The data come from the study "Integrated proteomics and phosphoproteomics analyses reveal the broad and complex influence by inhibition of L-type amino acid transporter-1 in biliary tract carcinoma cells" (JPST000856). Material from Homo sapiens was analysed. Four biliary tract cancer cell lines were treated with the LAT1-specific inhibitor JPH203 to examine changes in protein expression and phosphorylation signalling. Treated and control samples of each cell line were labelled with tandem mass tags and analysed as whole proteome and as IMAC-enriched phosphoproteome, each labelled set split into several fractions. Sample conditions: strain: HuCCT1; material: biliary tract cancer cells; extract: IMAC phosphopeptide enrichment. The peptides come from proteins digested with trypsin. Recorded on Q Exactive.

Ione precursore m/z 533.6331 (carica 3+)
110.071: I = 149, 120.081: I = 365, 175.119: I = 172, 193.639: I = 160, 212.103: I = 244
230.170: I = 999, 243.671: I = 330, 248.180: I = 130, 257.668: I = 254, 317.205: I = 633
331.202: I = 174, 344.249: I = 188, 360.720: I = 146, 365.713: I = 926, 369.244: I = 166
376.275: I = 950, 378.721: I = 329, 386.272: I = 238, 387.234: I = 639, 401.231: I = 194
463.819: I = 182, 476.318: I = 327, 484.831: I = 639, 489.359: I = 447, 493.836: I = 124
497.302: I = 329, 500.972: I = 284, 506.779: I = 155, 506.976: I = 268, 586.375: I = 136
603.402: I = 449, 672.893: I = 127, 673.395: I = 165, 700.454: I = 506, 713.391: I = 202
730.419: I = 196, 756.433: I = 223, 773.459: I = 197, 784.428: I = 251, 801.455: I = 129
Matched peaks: 376.275 [y1+ +K(tmt)], 489.359 [y2+ +L], 603.402 [y3+ +N], 700.454 [y4+ +P], 386.272 [b1+ +(tmt)-R], 193.639 [b1++], 257.668 [b2++ +Q], 331.202 [b3++ +F], 586.375 [y3-NH3+], 497.302 [b2-NH3+], 730.419 [b4-H3PO4+], 365.713 [b4-H3PO4++], 801.455 [b5-H3PO4+], 401.231 [b5-H3PO4++], 506.779 [b7-H3PO4++], 500.972 [p-H3PO4+++], 212.103 [int(PN)], 120.081 [immonium F], 230.170 [cleaved tag]
Proposed peptide: (tmt)-RQFS(ph)APNLK(tmt)
Confidence: 99%
Close rivals: none found
Chemical formula: C63[13C]8H118N17[15N]2O20P; Monoisotopic mass: 1597.8747 Da; Precursor mass error: +1.7 ppm; Explained intensity: 56%